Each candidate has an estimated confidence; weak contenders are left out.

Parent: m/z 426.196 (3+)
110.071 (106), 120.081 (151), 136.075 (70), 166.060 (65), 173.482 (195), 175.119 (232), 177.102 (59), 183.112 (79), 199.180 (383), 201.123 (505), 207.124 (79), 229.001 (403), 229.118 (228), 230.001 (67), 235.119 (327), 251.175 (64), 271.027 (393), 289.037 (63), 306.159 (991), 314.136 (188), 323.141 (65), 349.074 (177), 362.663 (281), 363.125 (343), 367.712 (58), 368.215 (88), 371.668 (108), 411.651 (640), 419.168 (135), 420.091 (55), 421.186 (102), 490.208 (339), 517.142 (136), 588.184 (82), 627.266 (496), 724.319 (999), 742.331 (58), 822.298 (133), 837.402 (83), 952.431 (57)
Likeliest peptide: ILDLPHS[Phospho]DMR (very high, 99%)
PTMs: phosphorylation on S7
Chemical formula: C51H86N15O19PS
Share of listed intensity explained: 75%
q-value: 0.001
Protein match: Glyceraldehyde-3-phosphate dehydrogenase (gap, T0BM94)
Position in protein: 188-197
Stretches of unproven order: I1-L4
Matched peaks: 110.07 -> immonium H, 175.12 -> y1, 199.18 -> a2, 201.12 -> LD-CO internal, 207.12 -> PH-CO internal, 229.12 -> LD internal, 235.12 -> PH internal, 306.16 -> y2, 314.14 -> y5-H3PO4++, 362.66 -> y6-H3PO4++, 363.13 -> y5++, 411.65 -> y6++, 420.09 -> HS[Phospho]D internal, 421.19 -> y3, 490.21 -> y4-H3PO4, 517.14 -> PHS[Phospho]D internal, 588.18 -> y4, 627.27 -> y5-H3PO4, 724.32 -> y6-H3PO4, 822.30 -> y6, 837.40 -> y7-H3PO4, 952.43 -> y8-H3PO4

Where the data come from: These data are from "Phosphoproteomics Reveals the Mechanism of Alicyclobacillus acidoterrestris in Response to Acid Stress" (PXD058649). Sample source (organism): Alicyclobacillus acidoterrestris. The sample: material: cells; medium: AAM medium. The sample was digested using trypsin. The mass spectrometer used was Q Exactive HF, with HCD as the fragmentation method.